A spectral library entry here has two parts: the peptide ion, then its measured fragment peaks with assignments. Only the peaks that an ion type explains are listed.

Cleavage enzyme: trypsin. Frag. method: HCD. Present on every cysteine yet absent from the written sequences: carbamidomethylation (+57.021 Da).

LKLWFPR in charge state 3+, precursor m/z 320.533
-----
112.087|3 "immonium R-17"
120.081|58 "immonium F"
136.590|1 "y2(2+)"
157.109|3 "y1-18"
158.093|7 "y1-17"
159.092|24 "immonium W"
175.119|56 "y1"
224.176|3 "b2-18"
225.160|1 "b2-17"
242.187|7 "b2"
254.162|5 "y2-18"
255.145|15 "y2-17"
272.172|100 "y2"
300.171|6 "internal LW"
337.260|4 "b3-18"
355.271|6 "b3"
402.214|1 "y3-17"
419.241|15 "y3"
428.266|8 "internal KLW"
513.356|1 "a4"
541.352|1 "b4"
605.320|14 "y4"
718.404|12 "y5"
-----
How sure: 0.98

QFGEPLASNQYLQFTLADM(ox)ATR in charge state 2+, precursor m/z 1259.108
-----
102.056|11 "immonium E"
120.081|6 "immonium F"
175.119|30 "y1"
183.149|100 "internal PL-28"
187.072|98 "internal GE"
211.145|51 "internal PL"
227.103|12 "internal EP"
248.140|43 "a2"
258.124|24 "b2-18"
259.108|23 "b2-17"
276.134|27 "b2"
276.167|10 "y2"
282.182|56 "internal PLA"
284.124|57 "internal GEP"
315.146|10 "b3-18"
316.130|16 "b3-17"
333.156|20 "b3"
334.140|10 "internal FGE"
347.204|23 "y3"
369.214|29 "internal PLAS"
430.241|60 "y4-64"
444.188|80 "b4-18"
445.168|32 "b4-17"
462.199|43 "b4"
483.257|16 "internal PLASN"
493.205|14 "internal SNQY"
494.240|79 "y4"
541.241|6 "b5-18"
542.224|28 "b5-17"
545.269|31 "y5-64"
609.263|43 "y5"
611.316|32 "internal PLASNQ"
616.306|40 "y6-64"
654.325|10 "b6-18"
655.310|44 "b6-17"
672.333|15 "b6"
680.303|64 "y6"
725.359|12 "b7-18"
726.345|17 "b7-17"
729.393|23 "y7-64"
743.372|24 "b7"
793.389|39 "y7"
812.392|11 "b8-18"
830.441|40 "y8-64"
894.436|67 "y8"
977.506|60 "y9-64"
996.512|14 "y18-64(2+)"
1019.510|6 "y18-18(2+)"
1020.012|8 "y18-18(2+) M+1"
1028.515|28 "y18(2+)"
1041.505|91 "y9"
1055.482|18 "b10-17"
1105.564|54 "y10-64"
1152.541|14 "y10-17"
1169.561|77 "y10"
1218.647|55 "y11-64"
1250.099|16 "parent-18(2+)"
1282.649|71 "y11"
1381.715|37 "y12-64"
1445.711|47 "y12"
1573.769|18 "y13"
1623.813|25 "y14-64"
1687.810|22 "y14"
1710.844|44 "y15-64"
1774.850|41 "y15"
1781.885|28 "y16-64"
1845.881|32 "y16"
1992.028|22 "y18-64"
2056.017|12 "y18"
2057.015|17 "y18 M+1"
-----
How sure: 0.99